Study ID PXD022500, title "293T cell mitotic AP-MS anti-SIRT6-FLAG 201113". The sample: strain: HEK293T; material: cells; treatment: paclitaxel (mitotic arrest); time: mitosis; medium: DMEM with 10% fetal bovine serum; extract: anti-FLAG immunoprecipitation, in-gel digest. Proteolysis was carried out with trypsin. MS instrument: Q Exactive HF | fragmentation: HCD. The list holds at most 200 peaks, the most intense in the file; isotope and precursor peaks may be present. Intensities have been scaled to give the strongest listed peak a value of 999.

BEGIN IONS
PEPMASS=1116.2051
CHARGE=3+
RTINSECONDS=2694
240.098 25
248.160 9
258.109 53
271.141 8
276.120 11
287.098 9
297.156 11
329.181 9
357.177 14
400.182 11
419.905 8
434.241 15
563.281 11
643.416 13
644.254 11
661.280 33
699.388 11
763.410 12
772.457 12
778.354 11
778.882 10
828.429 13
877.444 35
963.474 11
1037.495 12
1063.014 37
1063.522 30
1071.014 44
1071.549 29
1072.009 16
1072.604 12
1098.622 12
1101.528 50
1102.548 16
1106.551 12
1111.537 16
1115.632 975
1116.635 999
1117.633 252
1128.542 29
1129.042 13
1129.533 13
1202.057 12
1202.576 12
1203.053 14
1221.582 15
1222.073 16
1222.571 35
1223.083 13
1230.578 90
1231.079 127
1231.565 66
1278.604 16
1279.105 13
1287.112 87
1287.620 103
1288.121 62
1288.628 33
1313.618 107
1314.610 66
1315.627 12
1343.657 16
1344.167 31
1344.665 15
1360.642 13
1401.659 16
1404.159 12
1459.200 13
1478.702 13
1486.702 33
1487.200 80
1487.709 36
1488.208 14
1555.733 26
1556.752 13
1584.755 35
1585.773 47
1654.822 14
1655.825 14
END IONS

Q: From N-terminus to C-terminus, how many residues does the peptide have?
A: Residues: 32.

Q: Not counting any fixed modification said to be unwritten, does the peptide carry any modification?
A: The answer is no.

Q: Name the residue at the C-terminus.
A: Residue: lysine (K).

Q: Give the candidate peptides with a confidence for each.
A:
1) TSSVGNDILGFDSEGNVVNKPDSHGGSLEWTK | secure, 99%

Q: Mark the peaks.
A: y2+ (248.160) | y3+ (434.241) | y4+ (563.281) | y6+ (763.410) | y8+ (877.444) | y10+ (1101.528) | y12+ (1313.618) | y14+ (1555.733) | y15+ (1654.822) | y20++ (1071.014) | y21++ (1128.542) | y22++ (1202.057) | y23++ (1230.578) | y24++ (1287.112) | y25++ (1343.657) | y28++ (1486.702) | b3+ (276.120) | b7+ (661.280) | y23-H2O++ (1221.582) | y24-NH3++ (1278.604) | b3-H2O+ (258.109) | b4-H2O+ (357.177) | b7-NH3+ (644.254) | int. VGN (271.141) | int. GND (287.098) | int. GNDI (400.182) | y21++ iso1 (1129.042) | y23++ iso1 (1231.079) | y24-NH3++ iso1 (1279.105) | y24++ iso1 (1287.620) | y24++ iso2 (1288.121) | y24++ iso3 (1288.628) | y25++ iso1 (1344.167) | y25++ iso2 (1344.665) | y28++ iso1 (1487.200) | y28++ iso2 (1487.709) | y28++ iso3 (1488.208) | y15+ iso1 (1655.825)

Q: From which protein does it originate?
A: GTP-binding protein 1 (GTPBP1, O00178), residues 208 to 239.

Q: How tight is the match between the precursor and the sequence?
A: The deviation from the calculated m/z of 1116.1989 is +5.5 ppm.

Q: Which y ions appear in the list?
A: y2, y3, y4, y6, y8, y10, y12, y14, y15, y20, y21, y22, y23, y24, y25 and y28.

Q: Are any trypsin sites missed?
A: None present.